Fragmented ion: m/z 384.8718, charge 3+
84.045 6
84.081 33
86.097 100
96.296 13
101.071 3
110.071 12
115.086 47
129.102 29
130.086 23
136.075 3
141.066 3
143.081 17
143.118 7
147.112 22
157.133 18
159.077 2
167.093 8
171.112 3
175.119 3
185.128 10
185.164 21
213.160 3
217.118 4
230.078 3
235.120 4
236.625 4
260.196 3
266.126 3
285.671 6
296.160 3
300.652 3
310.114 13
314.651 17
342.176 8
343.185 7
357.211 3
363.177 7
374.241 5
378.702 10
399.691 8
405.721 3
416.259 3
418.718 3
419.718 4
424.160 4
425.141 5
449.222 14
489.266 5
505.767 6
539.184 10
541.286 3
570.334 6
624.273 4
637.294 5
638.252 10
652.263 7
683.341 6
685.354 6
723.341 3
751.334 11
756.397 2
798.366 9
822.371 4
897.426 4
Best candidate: AALVDH[+57.0215]DNIK (0.90)
PTMs: carbamidomethylation on H6 | Molecular formula: C49H81N15O17 | Calculated monoisotopic mass: 1151.5935 Da | Bond coverage: 9 of 9 | Species: Escherichia coli | Measured neutral mass: 1151.594 Da | Order not fixed by the main ion series: none
Assigned peaks:
K-NH3 immonium 84.08
L/I immonium 86.10
H immonium 110.07
a2 115.09
y1-H2O 129.10
y1-NH3 130.09
b2 143.08
y1 147.11
int AL-CO 157.13
int AL 185.13
int LV-CO 185.16
int LV 213.16
int DN 230.08
y4-NH3²⁺ 236.63
y2 260.20
int DH[+57.0215] 310.11
y5²⁺ 342.18
y3-NH3 357.21
y3 374.24
y6²⁺ 399.69
int H[+57.0215]DN 424.16
int DH[+57.0215]D 425.14
y7²⁺ 449.22
y4 489.27
y8²⁺ 505.77
int DH[+57.0215]DN 539.18
y9²⁺ 541.29
y5 683.34
y6 798.37
y7 897.43

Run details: The biological source of the sample is Escherichia coli. The digestion used trypsin. The spectra come from Q Exactive, and fragmentation was by HCD.